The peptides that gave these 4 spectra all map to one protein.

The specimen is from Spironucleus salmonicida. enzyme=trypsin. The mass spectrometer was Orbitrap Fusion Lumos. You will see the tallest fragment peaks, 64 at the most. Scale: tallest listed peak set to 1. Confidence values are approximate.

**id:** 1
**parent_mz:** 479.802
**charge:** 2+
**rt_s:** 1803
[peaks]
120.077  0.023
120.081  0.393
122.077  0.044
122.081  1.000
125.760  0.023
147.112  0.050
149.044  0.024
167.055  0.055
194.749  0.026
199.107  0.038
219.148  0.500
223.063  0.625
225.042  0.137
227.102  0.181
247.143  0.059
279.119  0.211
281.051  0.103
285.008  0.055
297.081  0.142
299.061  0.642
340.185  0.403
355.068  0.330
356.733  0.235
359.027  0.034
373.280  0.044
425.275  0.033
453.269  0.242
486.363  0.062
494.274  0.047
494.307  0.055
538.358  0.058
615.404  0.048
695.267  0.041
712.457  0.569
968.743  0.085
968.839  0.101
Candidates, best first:
* FVPEIILK | 0.99
Peaks accounted for:
y1	147.112
y3	373.280
y4	486.363
y5	615.404
y6	712.457
y6^2	356.733
b2	247.143
a2	219.148
internal PEI	340.185
internal PEII	453.269
immonium F	120.081

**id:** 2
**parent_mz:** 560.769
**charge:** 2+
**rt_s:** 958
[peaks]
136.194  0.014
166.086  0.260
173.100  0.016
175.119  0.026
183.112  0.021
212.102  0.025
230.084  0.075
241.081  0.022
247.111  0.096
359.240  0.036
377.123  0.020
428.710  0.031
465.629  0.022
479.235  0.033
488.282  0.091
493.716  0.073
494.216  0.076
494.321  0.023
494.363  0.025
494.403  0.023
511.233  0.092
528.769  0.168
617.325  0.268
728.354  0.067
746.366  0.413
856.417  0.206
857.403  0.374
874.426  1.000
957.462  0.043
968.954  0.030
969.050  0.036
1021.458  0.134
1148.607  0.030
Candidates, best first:
* VM(ox)QEEELAR | 0.99
Peaks accounted for:
y1	175.119
y3	359.240
y4	488.282
y5	617.325
y6	746.366
y7	874.426
y8	1021.458
y8^2	511.233
b2	247.111
y6-H2O	728.354
y7-H2O	856.417
y7-NH3	857.403
y7-H2O^2	428.710
y8-CH4SO	957.462
y8-CH4SO^2	479.235
b2-CH4SO	183.112
prec-CH4SO^2	528.769

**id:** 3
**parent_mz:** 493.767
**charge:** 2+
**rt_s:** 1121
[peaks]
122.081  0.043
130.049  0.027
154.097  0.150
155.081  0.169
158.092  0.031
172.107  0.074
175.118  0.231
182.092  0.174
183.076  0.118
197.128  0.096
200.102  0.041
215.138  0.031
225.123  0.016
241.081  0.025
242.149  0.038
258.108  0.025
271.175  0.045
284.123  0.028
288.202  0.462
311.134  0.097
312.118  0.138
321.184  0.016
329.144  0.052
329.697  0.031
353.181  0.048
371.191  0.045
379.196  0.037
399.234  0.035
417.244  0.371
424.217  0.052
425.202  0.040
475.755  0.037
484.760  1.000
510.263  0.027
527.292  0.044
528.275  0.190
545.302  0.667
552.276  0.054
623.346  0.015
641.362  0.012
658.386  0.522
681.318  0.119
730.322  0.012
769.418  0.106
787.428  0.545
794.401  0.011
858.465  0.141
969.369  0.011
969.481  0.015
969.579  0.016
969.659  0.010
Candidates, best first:
* QAELQEIR | 0.99
Peaks accounted for:
y1	175.118
y2	288.202
y3	417.244
y4	545.302
y5	658.386
y5^2	329.697
y6	787.428
y7	858.465
b2	200.102
b3	329.144
y1-NH3	158.092
y2-NH3	271.175
y3-H2O	399.234
y4-H2O	527.292
y4-NH3	528.275
y5-NH3	641.362
y5-NH3^2	321.184
y6-H2O	769.418
b2-H2O	182.092
b2-NH3	183.076
b3-H2O	311.134
b3-NH3	312.118
b4-H2O	424.217
b4-NH3	425.202
b5-H2O	552.276
b6-H2O	681.318
b7-H2O	794.401
a2	172.107
prec-H2O^2	484.760
internal LQ	242.149
internal QE	258.108
internal ELQ-H2O	353.181
internal ELQ	371.191

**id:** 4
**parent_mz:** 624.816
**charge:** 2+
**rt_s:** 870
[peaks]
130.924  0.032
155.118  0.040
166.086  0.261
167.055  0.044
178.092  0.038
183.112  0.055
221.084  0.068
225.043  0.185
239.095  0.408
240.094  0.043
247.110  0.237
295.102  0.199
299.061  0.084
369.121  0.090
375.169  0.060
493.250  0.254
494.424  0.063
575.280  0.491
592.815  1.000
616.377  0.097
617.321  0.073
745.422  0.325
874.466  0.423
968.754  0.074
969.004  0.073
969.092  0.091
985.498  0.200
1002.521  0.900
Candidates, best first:
* VM(ox)QEEELARK | 0.99
Peaks accounted for:
y5	616.377
y6	745.422
y7	874.466
y8	1002.521
y9^2	575.280
b2	247.110
b3	375.169
y8-NH3	985.498
y8-NH3^2	493.250
b2-CH4SO	183.112
prec-CH4SO^2	592.815

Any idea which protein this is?
Radial-spoke protein (SS50377_15690, V6LIL6).

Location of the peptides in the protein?
QAELQEIR (164-171), VMQEEELAR (195-203), VMQEEELARK (195-204), FVPEIILK (244-251).

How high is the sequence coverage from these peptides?
The sequence coverage is 26 of 285 residues, equal to 9%.